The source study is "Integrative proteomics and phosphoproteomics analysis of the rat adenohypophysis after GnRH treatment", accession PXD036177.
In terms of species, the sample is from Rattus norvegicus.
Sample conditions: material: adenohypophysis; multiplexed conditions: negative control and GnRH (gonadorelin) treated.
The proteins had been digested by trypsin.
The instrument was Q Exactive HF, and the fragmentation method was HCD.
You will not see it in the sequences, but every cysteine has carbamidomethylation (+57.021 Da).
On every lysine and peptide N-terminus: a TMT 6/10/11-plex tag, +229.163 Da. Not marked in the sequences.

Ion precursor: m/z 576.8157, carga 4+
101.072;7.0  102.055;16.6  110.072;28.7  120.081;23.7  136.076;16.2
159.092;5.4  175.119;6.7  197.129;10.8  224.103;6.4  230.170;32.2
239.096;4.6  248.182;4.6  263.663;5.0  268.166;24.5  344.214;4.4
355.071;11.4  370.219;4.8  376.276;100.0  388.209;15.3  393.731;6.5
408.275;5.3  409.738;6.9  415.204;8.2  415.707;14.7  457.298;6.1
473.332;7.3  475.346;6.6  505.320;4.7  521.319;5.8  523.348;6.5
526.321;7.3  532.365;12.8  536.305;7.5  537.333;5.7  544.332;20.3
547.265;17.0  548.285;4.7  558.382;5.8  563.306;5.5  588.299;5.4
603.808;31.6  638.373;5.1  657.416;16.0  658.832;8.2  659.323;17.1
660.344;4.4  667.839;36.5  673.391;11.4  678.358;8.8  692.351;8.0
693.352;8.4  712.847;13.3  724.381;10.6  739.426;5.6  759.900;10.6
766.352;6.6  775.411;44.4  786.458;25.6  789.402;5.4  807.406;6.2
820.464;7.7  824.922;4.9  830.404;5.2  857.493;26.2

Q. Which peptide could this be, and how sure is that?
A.
1. NLSLEAIQLCDRDGNK: 0.99

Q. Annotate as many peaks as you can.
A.
m/z 101.072: imm. Q
m/z 102.055: imm. E
m/z 230.170: tag ion
m/z 344.214: b1
m/z 376.276: y1
m/z 409.738: y5++
m/z 457.298: b2
m/z 526.321: b3-H2O
m/z 544.332: b3
m/z 547.265: y7++
m/z 603.808: y8++
m/z 657.416: b4
m/z 658.832: y9-H2O++
m/z 659.323: y9-NH3++
m/z 667.839: y9++
m/z 724.381: y10++
m/z 759.900: y11++
m/z 786.458: b5
m/z 857.493: b6